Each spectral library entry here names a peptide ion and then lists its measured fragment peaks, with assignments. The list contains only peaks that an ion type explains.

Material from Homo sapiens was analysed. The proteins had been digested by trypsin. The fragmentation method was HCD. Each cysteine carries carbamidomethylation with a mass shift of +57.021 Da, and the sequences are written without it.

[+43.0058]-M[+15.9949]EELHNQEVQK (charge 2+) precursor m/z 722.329
BEGIN PEAKS
- 129.10 (100) [y1-H2O+]
- 130.09 (34) [y1-NH3+]
- 147.11 (60) [y1+]
- 191.05 (62) [b1+]
- 228.13 (13) [internal VQ]
- 256.09 (12) [b2-CH4SO+]
- 257.16 (46) [y2-H2O+]
- 258.15 (81) [y2-NH3+]
- 259.09 (14) [internal EE]
- 275.17 (44) [y2+]
- 320.09 (26) [b2+]
- 372.15 (12) [internal NQE]
- 374.24 (26) [y3+]
- 441.72 (30) [y7++]
- 449.13 (23) [b3+]
- 498.27 (16) [y8++]
- 503.28 (14) [y4+]
- 509.21 (18) [internal HNQE]
- 631.34 (15) [y5+]
- 690.33 (38) [precursor-CH4SO++]
- 713.81 (23) [precursor-NH3++]
- 728.35 (17) [y6-NH3+]
- 745.38 (62) [y6+]
- 882.44 (84) [y7+]
- 924.35 (16) [b7-NH3+]
- 941.38 (13) [b7+]
- 995.53 (35) [y8+]
- 1006.42 (19) [b8-CH4SO+]
- 1053.39 (36) [b8-NH3+]
- 1070.42 (37) [b8+]
- 1105.49 (15) [b9-CH4SO+]
- 1124.57 (18) [y9+]
- 1152.46 (14) [b9-NH3+]
- 1169.49 (19) [b9+]
- 1253.61 (20) [y10+]
END PEAKS
Estimated probability: 0.99